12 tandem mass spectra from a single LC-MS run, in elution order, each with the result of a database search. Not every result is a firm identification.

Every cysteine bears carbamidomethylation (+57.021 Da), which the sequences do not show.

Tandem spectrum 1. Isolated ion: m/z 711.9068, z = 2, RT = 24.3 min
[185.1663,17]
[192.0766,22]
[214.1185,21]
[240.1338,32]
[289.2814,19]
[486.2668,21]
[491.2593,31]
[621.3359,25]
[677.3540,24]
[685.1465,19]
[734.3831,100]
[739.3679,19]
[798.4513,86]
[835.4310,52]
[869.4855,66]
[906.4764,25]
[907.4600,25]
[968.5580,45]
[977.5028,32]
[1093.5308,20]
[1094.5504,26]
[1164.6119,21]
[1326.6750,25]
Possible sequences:
1) GGVIQVAPSKGPGQK	strong, 90%
Calculated monoisotopic mass: 1421.7991 Da; Cleavages seen: 5 of 14; Taxon: Ferrimicrobium acidiphilum
Explained peaks: [(214.1185, "b3+"), (486.2668, "y5+"), (798.4513, "y8+"), (869.4855, "y9+"), (968.5580, "y10+")]

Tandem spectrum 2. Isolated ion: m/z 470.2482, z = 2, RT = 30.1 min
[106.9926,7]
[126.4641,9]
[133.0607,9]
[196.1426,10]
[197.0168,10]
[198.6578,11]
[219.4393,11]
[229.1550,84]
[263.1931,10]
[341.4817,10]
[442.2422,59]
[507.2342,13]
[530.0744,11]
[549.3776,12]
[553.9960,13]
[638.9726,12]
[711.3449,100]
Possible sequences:
1) RLGDPGDPL	weak, 60%
Explained peaks: [(229.1550, "y2+"), (442.2422, "b4+"), (711.3449, "b7+")]

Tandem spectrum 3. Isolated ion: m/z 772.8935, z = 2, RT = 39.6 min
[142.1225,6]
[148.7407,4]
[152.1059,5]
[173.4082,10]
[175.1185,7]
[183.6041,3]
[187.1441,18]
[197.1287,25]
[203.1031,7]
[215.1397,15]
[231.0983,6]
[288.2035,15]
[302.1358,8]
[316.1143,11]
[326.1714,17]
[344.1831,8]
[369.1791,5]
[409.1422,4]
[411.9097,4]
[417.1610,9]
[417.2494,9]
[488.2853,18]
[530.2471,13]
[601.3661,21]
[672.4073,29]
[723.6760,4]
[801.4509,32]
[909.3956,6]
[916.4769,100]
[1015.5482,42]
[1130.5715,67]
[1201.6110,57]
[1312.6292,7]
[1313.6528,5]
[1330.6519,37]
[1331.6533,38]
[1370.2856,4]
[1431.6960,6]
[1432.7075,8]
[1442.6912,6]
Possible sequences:
1) LTQ[Deamidated]ADVDEALAEIR	very strong, 99%
Calculated monoisotopic mass: 1543.7730 Da; Cleavages seen: 13 of 13; Taxon: Ferrimicrobium acidiphilum
Explained peaks: [(175.1185, "y1+"), (187.1441, "a2+"), (197.1287, "b2-H2O+"), (203.1031, "int(TQ[Deamidated]-CO)"), (215.1397, "b2+"), (231.0983, "int(TQ[Deamidated])"), (288.2035, "y2+"), (302.1358, "int(TQ[Deamidated]A)"), (316.1143, "int(Q[Deamidated]AD)"), (326.1714, "b3-H2O+"), (344.1831, "b3+"), (417.1610, "int(TQ[Deamidated]AD)"), (417.2494, "y3+"), (488.2853, "y4+"), (530.2471, "b5+"), (601.3661, "y5+"), (672.4073, "y6+"), (801.4509, "y7+"), (916.4769, "y8+"), (1015.5482, "y9+"), (1130.5715, "y10+"), (1201.6110, "y11+"), (1312.6292, "y12-H2O+"), (1330.6519, "y12+"), (1331.6533, "y12+ isotope"), (1431.6960, "y13+"), (1432.7075, "y13+ isotope")]

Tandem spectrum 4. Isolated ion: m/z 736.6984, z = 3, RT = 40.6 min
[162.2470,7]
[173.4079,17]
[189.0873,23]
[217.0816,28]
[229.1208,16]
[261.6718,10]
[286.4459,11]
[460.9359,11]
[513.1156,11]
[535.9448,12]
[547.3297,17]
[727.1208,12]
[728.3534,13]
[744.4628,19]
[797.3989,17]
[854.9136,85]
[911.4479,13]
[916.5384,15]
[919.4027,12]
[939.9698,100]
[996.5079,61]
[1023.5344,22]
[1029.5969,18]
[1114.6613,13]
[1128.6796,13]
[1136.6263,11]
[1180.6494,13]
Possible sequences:
1) SELGIDEAEQLFQ[Deamidated]AQ[Deamidated]PFKR	strong, 85%
Calculated monoisotopic mass: 2207.0746 Da; Cleavages seen: 8 of 18; Taxon: Ferrimicrobium acidiphilum
Explained peaks: [(189.0873, "a2+"), (217.0816, "b2+"), (547.3297, "y4+"), (797.3989, "y13++"), (854.9136, "y14++"), (911.4479, "y15++"), (939.9698, "y16++"), (996.5079, "y17++"), (1023.5344, "y8+"), (1136.6263, "y9+")]

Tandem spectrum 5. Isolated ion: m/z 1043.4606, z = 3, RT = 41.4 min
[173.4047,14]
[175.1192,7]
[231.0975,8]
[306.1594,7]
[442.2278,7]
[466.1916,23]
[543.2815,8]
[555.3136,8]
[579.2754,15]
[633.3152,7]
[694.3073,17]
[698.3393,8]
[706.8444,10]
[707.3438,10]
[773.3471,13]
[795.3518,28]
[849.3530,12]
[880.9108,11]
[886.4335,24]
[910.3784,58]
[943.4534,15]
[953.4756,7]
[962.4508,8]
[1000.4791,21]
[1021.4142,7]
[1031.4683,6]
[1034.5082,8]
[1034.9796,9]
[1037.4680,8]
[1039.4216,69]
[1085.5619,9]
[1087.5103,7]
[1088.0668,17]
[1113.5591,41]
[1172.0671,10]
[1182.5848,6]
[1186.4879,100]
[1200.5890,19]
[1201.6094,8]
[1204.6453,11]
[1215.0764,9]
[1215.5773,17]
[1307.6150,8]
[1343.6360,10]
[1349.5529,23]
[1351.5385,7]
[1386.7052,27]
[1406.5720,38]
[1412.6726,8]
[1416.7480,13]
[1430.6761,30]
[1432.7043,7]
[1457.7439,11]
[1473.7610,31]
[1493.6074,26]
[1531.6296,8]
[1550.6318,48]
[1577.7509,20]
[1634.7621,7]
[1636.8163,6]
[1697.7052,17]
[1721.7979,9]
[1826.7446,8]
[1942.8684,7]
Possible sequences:
1) TELYHELGGLSTEFGSGYFEDTDLCMR as its M+1 isotope	very strong, 99%
Calculated monoisotopic mass: 3126.3587 Da; Cleavages seen: 22 of 26; Taxon: Ferrimicrobium acidiphilum
Explained peaks: [(175.1192, "y1+"), (231.0975, "b2+"), (306.1594, "y2+"), (466.1916, "y3+"), (579.2754, "y4+"), (694.3073, "y5+"), (706.8444, "b13-H2O++"), (707.3438, "b13-H2O++ isotope"), (773.3471, "b6+"), (795.3518, "y6+"), (849.3530, "y14++"), (880.9108, "b17-H2O++"), (886.4335, "b7+"), (910.3784, "y7+"), (943.4534, "b8+"), (962.4508, "b18-H2O++"), (1000.4791, "b9+"), (1021.4142, "y8-H2O+"), (1039.4216, "y8+"), (1085.5619, "a10+"), (1113.5591, "b10+"), (1182.5848, "b11-H2O+"), (1186.4879, "y9+"), (1200.5890, "b11+"), (1349.5529, "y10+"), (1406.5720, "y11+"), (1412.6726, "b13-H2O+"), (1430.6761, "b13+"), (1493.6074, "y12+"), (1550.6318, "y13+"), (1577.7509, "b14+"), (1634.7621, "b15+"), (1697.7052, "y14+"), (1721.7979, "b16+"), (1826.7446, "y15+")]

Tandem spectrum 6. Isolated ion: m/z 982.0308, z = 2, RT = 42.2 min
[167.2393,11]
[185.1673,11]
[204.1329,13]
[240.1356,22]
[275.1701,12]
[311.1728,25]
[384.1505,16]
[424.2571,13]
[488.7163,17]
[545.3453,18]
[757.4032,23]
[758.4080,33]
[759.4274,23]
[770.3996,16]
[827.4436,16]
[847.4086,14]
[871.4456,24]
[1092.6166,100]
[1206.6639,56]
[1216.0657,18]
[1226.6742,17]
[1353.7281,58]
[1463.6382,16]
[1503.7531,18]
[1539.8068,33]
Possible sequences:
1) PGGVLWFNPHVVDLTGVR	strong, 90%
Calculated monoisotopic mass: 1962.0476 Da; Cleavages seen: 7 of 17; Taxon: Ferrimicrobium acidiphilum
Explained peaks: [(311.1728, "b4+"), (424.2571, "b5+"), (545.3453, "y5+"), (757.4032, "b7+"), (759.4274, "y7+"), (770.3996, "y13++"), (871.4456, "b8+"), (1092.6166, "y10+"), (1206.6639, "y11+"), (1353.7281, "y12+"), (1539.8068, "y13+")]

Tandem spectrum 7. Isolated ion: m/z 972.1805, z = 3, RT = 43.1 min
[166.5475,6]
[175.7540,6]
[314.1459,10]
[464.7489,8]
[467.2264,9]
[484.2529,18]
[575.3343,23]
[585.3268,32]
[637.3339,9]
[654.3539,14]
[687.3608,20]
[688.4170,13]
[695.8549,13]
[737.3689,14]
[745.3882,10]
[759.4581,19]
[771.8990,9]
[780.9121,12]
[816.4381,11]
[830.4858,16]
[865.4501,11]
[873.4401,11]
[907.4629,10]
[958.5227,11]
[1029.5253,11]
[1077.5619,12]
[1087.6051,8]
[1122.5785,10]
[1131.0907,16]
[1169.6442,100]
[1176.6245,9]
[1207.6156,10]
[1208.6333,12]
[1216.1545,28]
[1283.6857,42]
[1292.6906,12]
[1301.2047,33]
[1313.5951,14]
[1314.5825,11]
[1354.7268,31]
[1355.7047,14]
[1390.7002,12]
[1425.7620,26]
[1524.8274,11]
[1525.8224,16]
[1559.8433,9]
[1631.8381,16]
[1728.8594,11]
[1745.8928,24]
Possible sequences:
1) NAQGIGISN[Deamidated]GGHALVVAANPNQAAITLWR	moderate, 75%
Explained peaks: [(314.1459, "b3+"), (467.2264, "b5-NH3+"), (484.2529, "b5+"), (575.3343, "y4+"), (585.3268, "y10++"), (637.3339, "b7-NH3+"), (654.3539, "b7+"), (688.4170, "y5+"), (695.8549, "b15++"), (745.3882, "b16++"), (759.4581, "y6+"), (771.8990, "b17-H2O++"), (780.9121, "b17++"), (816.4381, "b18++"), (830.4858, "y7+"), (873.4401, "b19++"), (1122.5785, "y22-NH3++"), (1131.0907, "y22++"), (1169.6442, "y10+"), (1207.6156, "y24-NH3++"), (1216.1545, "y24++"), (1283.6857, "y11+"), (1292.6906, "y26-NH3++"), (1301.2047, "y26++"), (1354.7268, "y12+"), (1390.7002, "b15+"), (1425.7620, "y13+"), (1524.8274, "y14+"), (1525.8224, "y14+ isotope"), (1631.8381, "b18+"), (1728.8594, "b19-NH3+"), (1745.8928, "b19+")]

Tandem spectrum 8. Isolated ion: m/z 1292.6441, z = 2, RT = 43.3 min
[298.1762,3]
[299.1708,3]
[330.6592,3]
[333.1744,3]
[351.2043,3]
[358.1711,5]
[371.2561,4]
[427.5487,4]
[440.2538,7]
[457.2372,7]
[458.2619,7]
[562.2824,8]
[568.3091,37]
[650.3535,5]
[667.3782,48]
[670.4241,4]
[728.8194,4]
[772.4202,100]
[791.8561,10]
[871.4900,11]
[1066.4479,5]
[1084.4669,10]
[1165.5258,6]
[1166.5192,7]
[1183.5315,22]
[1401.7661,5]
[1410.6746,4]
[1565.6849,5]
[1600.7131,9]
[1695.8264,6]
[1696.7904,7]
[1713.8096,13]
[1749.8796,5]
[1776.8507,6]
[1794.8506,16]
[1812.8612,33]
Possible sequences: no reliable match

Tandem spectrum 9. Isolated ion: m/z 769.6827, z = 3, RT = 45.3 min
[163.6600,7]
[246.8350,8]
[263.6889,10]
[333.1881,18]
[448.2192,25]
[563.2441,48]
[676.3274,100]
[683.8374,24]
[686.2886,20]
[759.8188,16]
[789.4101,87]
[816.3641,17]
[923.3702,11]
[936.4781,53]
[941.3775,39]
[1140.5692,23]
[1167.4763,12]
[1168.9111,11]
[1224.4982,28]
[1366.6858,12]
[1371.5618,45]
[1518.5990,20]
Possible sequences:
1) EHEPWFDPEGFFIIDN[Deamidated]GTR	very strong, 99%
Calculated monoisotopic mass: 2306.0280 Da; Cleavages seen: 9 of 18; Taxon: Ferrimicrobium acidiphilum
Explained peaks: [(333.1881, "y3+"), (448.2192, "y4+"), (563.2441, "y5+"), (676.3274, "y6+"), (683.8374, "y12++"), (686.2886, "b11++"), (759.8188, "b12++"), (789.4101, "y7+"), (816.3641, "b13++"), (923.3702, "b7-H2O+"), (936.4781, "y8+"), (941.3775, "b7+"), (1140.5692, "y10+"), (1167.4763, "b9+"), (1224.4982, "b10+"), (1371.5618, "b11+")]

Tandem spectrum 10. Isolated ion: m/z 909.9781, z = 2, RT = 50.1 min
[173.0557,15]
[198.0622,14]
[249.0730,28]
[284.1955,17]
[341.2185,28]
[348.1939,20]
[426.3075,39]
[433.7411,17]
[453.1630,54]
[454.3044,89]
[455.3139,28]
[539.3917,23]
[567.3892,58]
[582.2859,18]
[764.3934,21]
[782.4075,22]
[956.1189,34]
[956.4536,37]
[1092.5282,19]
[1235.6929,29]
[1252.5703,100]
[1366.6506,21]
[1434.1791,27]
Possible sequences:
1) AIVGLLPTSGGTVSLFGDD	strong, 90%
Calculated monoisotopic mass: 1817.9411 Da; Cleavages seen: 6 of 18; Taxon: Ferrimicrobium acidiphilum
Explained peaks: [(173.0557, "int(GD)"), (249.0730, "y2+"), (284.1955, "b3+"), (341.2185, "b4+"), (348.1939, "int(SLF)"), (426.3075, "a5+"), (453.1630, "y4+"), (454.3044, "b5+"), (539.3917, "a6+"), (567.3892, "b6+"), (1235.6929, "b14-H2O+"), (1252.5703, "y13+")]

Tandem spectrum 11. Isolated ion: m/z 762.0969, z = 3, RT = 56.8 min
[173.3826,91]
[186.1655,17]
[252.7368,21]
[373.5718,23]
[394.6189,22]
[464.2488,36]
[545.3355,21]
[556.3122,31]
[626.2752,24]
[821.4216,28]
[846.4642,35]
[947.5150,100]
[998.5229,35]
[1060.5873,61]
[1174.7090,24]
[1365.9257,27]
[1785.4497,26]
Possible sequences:
1) SALQNAASIAALLLTTEALVADK	weak, 60%
Explained peaks: [(545.3355, "y5+"), (846.4642, "y8+"), (947.5150, "y9+"), (998.5229, "b11+"), (1060.5873, "y10+")]

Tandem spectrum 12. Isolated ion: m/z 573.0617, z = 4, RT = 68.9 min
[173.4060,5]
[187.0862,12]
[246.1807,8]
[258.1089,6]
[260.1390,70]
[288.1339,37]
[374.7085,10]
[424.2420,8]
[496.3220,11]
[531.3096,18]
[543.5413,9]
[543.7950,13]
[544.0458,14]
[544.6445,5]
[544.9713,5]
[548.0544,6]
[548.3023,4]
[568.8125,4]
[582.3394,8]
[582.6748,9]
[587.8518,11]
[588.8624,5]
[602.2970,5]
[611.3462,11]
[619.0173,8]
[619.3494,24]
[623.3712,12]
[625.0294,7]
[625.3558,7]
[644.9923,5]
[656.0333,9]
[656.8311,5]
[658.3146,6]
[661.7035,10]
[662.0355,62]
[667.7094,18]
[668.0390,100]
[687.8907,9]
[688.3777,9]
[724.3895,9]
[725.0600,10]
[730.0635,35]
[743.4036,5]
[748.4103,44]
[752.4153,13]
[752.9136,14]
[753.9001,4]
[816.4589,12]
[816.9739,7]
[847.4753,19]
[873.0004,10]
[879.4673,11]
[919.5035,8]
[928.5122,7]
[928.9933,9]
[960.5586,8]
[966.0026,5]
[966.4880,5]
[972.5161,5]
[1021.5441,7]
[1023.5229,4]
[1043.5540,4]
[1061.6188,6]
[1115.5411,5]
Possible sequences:
1) TWEQLKQ[Deamidated]EALTLVHDHLVK	very strong, 98%
Calculated monoisotopic mass: 2288.2165 Da; Cleavages seen: 17 of 18; Taxon: Ferrimicrobium acidiphilum
Explained peaks: [(246.1807, "y2+"), (258.1089, "int(EQ)"), (260.1390, "a2+"), (288.1339, "b2+"), (374.7085, "y6++"), (424.2420, "y7++"), (496.3220, "y4+"), (531.3096, "y9++"), (544.6445, "y14+++"), (568.8125, "parent-NH3++++"), (582.3394, "y15+++"), (582.6748, "y15+++ isotope"), (587.8518, "y10++"), (611.3462, "y5+"), (623.3712, "y11++"), (625.0294, "y16+++"), (656.8311, "b11-NH3++"), (658.3146, "b5+"), (668.0390, "y17+++"), (687.8907, "y12++"), (730.0635, "y18+++"), (743.4036, "y13-H2O++"), (748.4103, "y6+"), (752.4153, "y13++"), (752.9136, "y13++ isotope"), (816.4589, "y14++"), (847.4753, "y7+"), (873.0004, "y15++"), (928.5122, "y16-NH3++"), (960.5586, "y8+"), (966.0026, "b16++"), (1061.6188, "y9+"), (1115.5411, "b9+")]

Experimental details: Species: Ferrimicrobium acidiphilum DSM 19497. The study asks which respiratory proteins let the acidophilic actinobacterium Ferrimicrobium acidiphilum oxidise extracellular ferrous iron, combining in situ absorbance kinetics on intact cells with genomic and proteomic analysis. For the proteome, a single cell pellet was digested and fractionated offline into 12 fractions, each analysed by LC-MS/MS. Recorded for this sample: strain: DSM 19497; material: cells. Digest: trypsin. Instrument used: Orbitrap Fusion. Fragmentation used: HCD.